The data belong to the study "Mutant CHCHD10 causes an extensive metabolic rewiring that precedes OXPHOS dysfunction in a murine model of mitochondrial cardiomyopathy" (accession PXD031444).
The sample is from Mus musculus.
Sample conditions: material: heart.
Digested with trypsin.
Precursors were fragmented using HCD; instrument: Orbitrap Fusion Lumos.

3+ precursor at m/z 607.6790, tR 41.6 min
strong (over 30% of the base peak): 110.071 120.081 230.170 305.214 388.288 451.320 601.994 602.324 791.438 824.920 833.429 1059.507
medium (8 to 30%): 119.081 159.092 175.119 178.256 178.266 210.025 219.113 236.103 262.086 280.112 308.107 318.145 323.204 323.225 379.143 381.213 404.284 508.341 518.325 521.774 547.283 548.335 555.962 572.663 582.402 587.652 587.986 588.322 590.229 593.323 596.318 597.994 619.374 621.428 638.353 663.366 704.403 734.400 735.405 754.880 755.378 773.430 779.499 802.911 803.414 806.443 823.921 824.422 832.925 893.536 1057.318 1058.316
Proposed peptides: {"(+304.21)-VNWSHNGTGIK(+304.21)": "near certain"}
Modifications: a TMTpro tag on the N-terminus and a TMTpro tag on K11
Bond coverage: 8 of 10
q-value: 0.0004
Protein match: Myomesin-1 (Myom1, Q62234)
Position in protein: 1472-1482
Precursor neutral mass: 1820.015 Da
Stretches of unproven order: G7-T8, G9-I10
Identified fragments: imm(H) at 110.071 | imm(W) at 159.092 | whole tag at 305.214 | b1+ at 404.284 | y1+ at 451.320 | b2+ at 518.325 | b6++ at 521.774 | parent-NH3+++ at 601.994 | parent-NH3+++ isotope at 602.324 | y3+ at 621.428 | b3+ at 704.403 | b4-H2O+ at 773.430 | y5+ at 779.499 | b4+ at 791.438 | y6+ at 893.536